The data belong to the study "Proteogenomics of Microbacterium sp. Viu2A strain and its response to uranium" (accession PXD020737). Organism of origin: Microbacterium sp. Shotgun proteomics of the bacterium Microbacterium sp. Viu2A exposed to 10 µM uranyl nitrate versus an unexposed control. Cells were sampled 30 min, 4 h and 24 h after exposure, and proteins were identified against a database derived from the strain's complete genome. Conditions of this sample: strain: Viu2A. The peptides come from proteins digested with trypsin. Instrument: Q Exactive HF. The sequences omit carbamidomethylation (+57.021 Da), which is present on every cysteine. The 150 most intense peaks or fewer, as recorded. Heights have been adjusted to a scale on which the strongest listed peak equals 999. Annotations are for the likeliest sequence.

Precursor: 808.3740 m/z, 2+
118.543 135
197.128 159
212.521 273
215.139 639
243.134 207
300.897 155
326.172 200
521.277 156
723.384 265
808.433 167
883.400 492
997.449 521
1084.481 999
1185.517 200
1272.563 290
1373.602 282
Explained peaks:
a2 215.139
b2 243.134
b3-18 326.172
y4 521.277
y6 723.384
y7 883.400
y8 997.449
y9 1084.481
y10 1185.517
y11 1272.563
y12 1373.602
First choice: ELTSTSNCTTFQAR
Reliability: 99%
Modifications: only the fixed ones
Molecular formula: C65H106N20O26S
Calculated monoisotopic mass: 1614.7308 Da
Cleavages seen: 8 of 13
Protein: Serine--tRNA ligase (serS, A0AAD3X2E1)
Location: 346-359
Precursor neutral mass: 1614.733 Da